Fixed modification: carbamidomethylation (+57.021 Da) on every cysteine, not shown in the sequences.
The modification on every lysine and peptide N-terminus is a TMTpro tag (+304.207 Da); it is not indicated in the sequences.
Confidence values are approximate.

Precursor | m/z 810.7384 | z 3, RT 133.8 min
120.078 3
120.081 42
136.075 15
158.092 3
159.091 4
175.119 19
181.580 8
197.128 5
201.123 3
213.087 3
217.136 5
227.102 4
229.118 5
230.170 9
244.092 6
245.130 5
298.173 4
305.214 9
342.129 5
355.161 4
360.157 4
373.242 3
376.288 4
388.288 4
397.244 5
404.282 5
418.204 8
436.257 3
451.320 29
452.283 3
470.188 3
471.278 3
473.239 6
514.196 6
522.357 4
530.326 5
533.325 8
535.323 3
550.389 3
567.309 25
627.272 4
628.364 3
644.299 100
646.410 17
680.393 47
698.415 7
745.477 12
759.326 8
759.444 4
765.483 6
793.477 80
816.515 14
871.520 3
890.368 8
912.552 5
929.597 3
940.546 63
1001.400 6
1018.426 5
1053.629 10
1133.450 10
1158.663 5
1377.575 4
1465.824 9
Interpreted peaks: imm. F (120.081) | y_1-NH3 (158.092) | y_1 (175.119) | DL-CO internal (201.123) | DP internal (213.087) | IM-CO internal (217.136) | PE internal (227.102) | DL internal (229.118) | DQ internal (244.092) | IM internal (245.130) | whole tag (305.214) | DPE internal (342.129) | PEQ internal (355.161) | MLD internal (360.157) | y_3 (418.204) | b_1 (452.283) | DPEQ internal (470.188) | IMLD internal (473.239) | b_2 (567.309) | y_5-NH3 (627.272) | y_5 (644.299) | b_3 (680.393) | y_6 (759.326) | a_4 (765.483) | b_4 (793.477) | y_7 (890.368) | a_5 (912.552) | b_5 (940.546) | y_8-NH3 (1001.400) | y_8 (1018.426) | b_6 (1053.629) | y_9 (1133.450) | y_11 (1377.575)
Likeliest peptide: FDLLFIMLDQMDPEQDR
How sure: 99%
Chemical formula: C102[13C]7H169N23[15N]2O33S2
Explained intensity: 71%
Bond coverage: 13 of 16
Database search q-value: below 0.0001
Source protein: DNA replication licensing factor MCM3 (Mcm3, P25206)
Organism: Mus musculus
Precursor neutral mass: 2429.193 Da
Order not fixed by the main ion series: M7-L8, P13-E14, Q15-D16

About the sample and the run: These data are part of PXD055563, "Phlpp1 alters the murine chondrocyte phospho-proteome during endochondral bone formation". Derived from Mus musculus. Experimental condition: material: chondrocytes; extract: total protein (unenriched); fraction: 06. The digest was prepared with trypsin. MS instrument: Orbitrap Fusion Lumos.